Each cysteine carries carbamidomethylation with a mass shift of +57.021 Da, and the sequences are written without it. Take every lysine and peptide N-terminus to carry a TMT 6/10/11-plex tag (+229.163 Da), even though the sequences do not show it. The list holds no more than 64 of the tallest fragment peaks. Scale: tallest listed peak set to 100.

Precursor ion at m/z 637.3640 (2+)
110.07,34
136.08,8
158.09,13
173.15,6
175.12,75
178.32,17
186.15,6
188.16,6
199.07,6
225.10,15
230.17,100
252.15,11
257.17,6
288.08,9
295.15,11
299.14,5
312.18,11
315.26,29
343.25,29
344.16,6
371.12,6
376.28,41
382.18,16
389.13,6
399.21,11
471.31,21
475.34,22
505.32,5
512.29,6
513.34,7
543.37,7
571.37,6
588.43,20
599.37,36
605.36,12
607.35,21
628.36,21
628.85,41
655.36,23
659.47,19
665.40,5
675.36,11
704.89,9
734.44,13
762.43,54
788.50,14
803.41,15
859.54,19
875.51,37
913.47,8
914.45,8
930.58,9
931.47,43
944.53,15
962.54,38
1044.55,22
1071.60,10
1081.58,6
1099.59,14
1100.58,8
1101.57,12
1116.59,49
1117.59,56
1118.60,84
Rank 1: IQQYISHR
Confidence in the match: 0.99
Close rivals: n/a
Mods: only the fixed ones
Molecular formula: C54[13C]4H93N16[15N]O15
Calculated monoisotopic mass: 1272.7142 Da
Intensity explained: 57%
Cleavages seen: 7 of 7
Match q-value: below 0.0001
Protein: Endoribonuclease LACTB2 (LACTB2, Q53H82)
Protein positions: 210-217
Taxon: Homo sapiens
Order not shown by the fragments: none
Identified fragments:
230.17: cleaved tag
175.12: y1
762.43: b4
931.47: y7
628.85: p-NH3(2+)
962.54: b6
875.51: b5
599.37: b3
110.07: immonium H
343.25: b1
315.26: a1
628.36: p-H2O(2+)
471.31: b2
382.18: y3-NH3
225.10: SH internal
803.41: y6
944.53: b6-H2O
1099.59: b7
158.09: y1-NH3
734.44: a4
312.18: y2
295.15: y2-NH3
675.36: y5
399.21: y3
136.08: immonium Y
913.47: y7-H2O
914.45: y7-NH3
512.29: y4
571.37: a3

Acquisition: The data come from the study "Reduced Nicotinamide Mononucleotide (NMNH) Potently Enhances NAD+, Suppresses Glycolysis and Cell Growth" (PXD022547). Origin (species): Homo sapiens. Recorded for this sample: material: cultured cells. The peptides come from proteins digested with trypsin. Instrument: Orbitrap Fusion Lumos (fragmentation by HCD).